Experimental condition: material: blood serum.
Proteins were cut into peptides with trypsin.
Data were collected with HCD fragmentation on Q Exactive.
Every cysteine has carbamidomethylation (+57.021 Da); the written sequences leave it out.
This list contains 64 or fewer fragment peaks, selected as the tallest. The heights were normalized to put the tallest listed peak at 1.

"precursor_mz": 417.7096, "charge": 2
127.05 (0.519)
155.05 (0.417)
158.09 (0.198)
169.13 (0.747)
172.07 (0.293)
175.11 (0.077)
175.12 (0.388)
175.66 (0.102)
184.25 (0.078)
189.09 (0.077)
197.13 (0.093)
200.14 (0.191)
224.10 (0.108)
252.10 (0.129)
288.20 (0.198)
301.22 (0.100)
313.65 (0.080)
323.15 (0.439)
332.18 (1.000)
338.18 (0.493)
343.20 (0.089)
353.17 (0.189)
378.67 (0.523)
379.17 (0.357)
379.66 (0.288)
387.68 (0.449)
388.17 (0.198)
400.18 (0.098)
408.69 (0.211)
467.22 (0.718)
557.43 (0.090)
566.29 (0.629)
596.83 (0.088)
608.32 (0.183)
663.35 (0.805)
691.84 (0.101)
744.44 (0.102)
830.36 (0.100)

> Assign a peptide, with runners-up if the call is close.
GNPVEYR (99%)

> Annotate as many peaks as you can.
b2-NH3: 155.05
y1-NH3: 158.09
int PV-CO: 169.13
b2: 172.07
y1: 175.12
int PV: 197.13
b3-NH3: 252.10
y5++: 332.18
y2: 338.18
y3: 467.22
y4: 566.29
y5: 663.35

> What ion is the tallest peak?
m/z 332.18 is due to y5++, that is, the last 5 residues (PVEYR), charge 2+.

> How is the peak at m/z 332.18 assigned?
At m/z 332.18 the ion is y5++, which denotes the last 5 residues (PVEYR), charge 2+.

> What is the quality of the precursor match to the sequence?
The theoretical value, m/z 417.7089, yields a relative error of +1.8 ppm.